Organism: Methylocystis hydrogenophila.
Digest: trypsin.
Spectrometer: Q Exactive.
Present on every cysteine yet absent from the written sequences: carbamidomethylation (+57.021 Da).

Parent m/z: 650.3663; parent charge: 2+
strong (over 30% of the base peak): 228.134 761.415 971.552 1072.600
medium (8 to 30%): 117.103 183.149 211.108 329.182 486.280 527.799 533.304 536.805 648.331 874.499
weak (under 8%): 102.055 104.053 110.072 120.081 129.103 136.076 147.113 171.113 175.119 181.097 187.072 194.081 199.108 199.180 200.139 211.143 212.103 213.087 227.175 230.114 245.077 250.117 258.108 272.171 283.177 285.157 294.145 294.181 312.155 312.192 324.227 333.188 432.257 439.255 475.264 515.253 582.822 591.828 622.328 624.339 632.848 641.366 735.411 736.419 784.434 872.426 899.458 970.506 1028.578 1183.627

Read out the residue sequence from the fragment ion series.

With a charge of 2+, the precursor at m/z 650.3663 amounts to 1298.718 Da as a neutral molecule.

y ladder, read from the C-terminal end, beginning with water plus a proton (19.018):
y1 175.119: +156.101 = R
y3 333.188: +158.069 = possibly A + S, or G + T
y4 432.257: +99.069 = V
y5 533.304: +101.047 = T
y6 648.331: +115.027 = D
y7 761.415: +113.084 = L/I
y8 874.499: +113.084 = L/I
y9 971.552: +97.053 = P
y10 1072.600: +101.048 = T
Gap from the last y ion to MH+: 227.13 = possibly A + R, or L/I + N, or Q + V

b series, read from the N-terminus, starting from a proton (1.007):
b2 228.134: +227.127 = possibly A + R, or L/I + N, or Q + V
b3 329.182: +101.048 = T

Result: [227.127]TPLLDTV[158.069]R, incomplete where a mass is shown. Each L may be isoleucine.

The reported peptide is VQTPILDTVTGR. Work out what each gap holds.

- VQ: calculated 227.127, observed 227.127
- TG: calculated 158.069, observed 158.069
Calculated mass 1298.719 Da; observed 1298.718 Da.

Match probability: 99%
Marked peaks: 171.113 int(TP-CO) | 175.119 y1 | 181.097 int(TP-H2O) | 183.149 int(PI-CO) | 199.108 int(TP) | 199.180 int(IL-CO) | 200.139 a2 | 211.108 b2-NH3 | 211.143 int(PI) | 212.103 int(QT-H2O) | 227.175 int(IL) | 228.134 b2 | 230.114 int(QT) | 294.181 int(TPI-H2O) | 312.155 b3-NH3 | 312.192 int(TPI) | 324.227 int(PIL) | 329.182 b3 | 333.188 y3 | 432.257 y4 | 439.255 int(PILD) | 486.280 y9++ | 527.799 y10-H2O++ | 533.304 y5 | 536.805 y10++ | 591.828 y11-H2O++ | 641.366 p-H2O++ | 648.331 y6 | 761.415 y7 | 874.499 y8 | 971.552 y9 | 1072.600 y10 | 1183.627 y11-NH3